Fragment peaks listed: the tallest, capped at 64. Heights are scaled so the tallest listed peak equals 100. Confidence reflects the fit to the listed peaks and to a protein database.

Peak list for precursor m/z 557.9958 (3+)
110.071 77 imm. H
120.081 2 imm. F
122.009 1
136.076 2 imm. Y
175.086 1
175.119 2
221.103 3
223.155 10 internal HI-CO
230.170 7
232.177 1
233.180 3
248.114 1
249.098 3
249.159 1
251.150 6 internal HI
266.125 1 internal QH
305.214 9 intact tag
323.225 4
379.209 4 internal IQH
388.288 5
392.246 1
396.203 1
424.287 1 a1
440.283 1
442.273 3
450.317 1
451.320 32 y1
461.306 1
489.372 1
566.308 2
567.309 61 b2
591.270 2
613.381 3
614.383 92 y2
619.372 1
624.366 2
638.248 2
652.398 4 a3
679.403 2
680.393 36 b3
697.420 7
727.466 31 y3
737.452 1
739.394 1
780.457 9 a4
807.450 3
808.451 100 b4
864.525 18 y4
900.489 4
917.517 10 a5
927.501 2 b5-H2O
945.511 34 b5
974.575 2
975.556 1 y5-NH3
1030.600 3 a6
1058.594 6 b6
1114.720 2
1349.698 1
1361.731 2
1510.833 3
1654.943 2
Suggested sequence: (tmtpro)-FDIQHIYK(tmtpro) [99%]
Modifications: a TMTpro tag on the N-terminus and a TMTpro tag on K8 | Elemental formula: C67[13C]14H124N14[15N]4O19 | Monoisotopic mass: 1670.9641 Da | Mass error: +0.9 ppm | Matched intensity: 87% | Cleavages seen: 6 of 7 | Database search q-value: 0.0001 | Protein: Ribonuclease 2B (Rnase2b, O35292) | Location: 34-41 | Taxon: Mus musculus | Observed mass: 1670.966 Da | Residues whose order the peaks leave open: F1-D2

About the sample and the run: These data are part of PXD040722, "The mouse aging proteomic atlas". The sample is from Mus musculus. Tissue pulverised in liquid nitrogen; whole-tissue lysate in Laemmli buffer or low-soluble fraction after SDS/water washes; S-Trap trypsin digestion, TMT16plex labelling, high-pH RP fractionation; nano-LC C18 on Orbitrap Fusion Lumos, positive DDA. The sample: strain: C57BL/6J; genotype: wild type; mixed in run: ages 6, 15, 24 and 30 months. Proteins were proteolysed with trypsin. Run on Orbitrap Fusion Lumos.